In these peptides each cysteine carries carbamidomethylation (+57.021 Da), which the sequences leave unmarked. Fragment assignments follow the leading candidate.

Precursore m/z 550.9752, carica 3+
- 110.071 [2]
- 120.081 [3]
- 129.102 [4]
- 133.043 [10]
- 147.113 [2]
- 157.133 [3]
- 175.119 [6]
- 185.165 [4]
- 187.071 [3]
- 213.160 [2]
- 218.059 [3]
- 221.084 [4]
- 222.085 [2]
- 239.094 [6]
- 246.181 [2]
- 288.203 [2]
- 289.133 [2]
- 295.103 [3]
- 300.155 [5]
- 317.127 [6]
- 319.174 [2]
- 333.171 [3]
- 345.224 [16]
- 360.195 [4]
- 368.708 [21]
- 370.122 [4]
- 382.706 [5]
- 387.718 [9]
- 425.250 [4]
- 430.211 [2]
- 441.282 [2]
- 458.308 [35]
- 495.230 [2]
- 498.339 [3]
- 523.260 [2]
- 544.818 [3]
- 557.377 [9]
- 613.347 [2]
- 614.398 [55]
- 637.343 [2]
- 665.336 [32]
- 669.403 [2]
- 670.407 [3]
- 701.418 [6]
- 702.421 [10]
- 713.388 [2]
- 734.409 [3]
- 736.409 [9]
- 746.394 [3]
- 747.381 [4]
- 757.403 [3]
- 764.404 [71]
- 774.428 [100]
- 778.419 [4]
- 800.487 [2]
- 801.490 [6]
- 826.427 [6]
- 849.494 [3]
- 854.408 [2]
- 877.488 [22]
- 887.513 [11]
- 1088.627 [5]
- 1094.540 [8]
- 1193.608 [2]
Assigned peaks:
175.119 → y(1) +R
288.203 → y(2) +L
345.224 → y(3) +G
458.308 → y(4) +I
557.377 → y(5) +V
614.398 → y(6) +G
774.428 → y(7) +C
387.718 → y(7)²⁺
887.513 → y(8) +L
665.336 → b(7)
333.171 → b(7)²⁺
764.404 → b(8) +V
382.706 → b(8)²⁺
877.488 → b(9) +L
1094.540 → b(11) +CG
1193.608 → b(12) +V
441.282 → y(4)-NH3
757.403 → y(7)-NH3
746.394 → b(8)-H2O
747.381 → b(8)-NH3
129.102 → a(2)
637.343 → a(7)
736.409 → a(8)
849.494 → a(9)
185.165 → internal VL-CO
213.160 → internal VL
218.059 → internal CG
317.127 → internal CGV
430.211 → internal VLCG
110.071 → immonium H
133.043 → immonium C(cam)
Candidate: VGIHSGNVLCGVIGLR
Match confidence: 99%
Not ruled out: none close
PTMs: only the fixed ones
Molecular formula: C71H123N23O20S
Calculated monoisotopic mass: 1649.9035 Da
Error: +0.1 ppm
Matched intensity: 77%
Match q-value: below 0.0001
Source protein: Adenylate cyclase type 7 (ADCY7, P51828)
Residues: 373-388
Stretches of unproven order: V1-N7

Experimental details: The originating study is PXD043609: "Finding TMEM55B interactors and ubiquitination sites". organism=Homo sapiens. Conditions of this sample: strain: U2OS; material: cells; genotype: overexpression of TMEM55B-GFP; extract: GFP immunoprecipitation, gel bands. The sample was digested using trypsin. Which instrument and fragmentation? Orbitrap Fusion Lumos and HCD.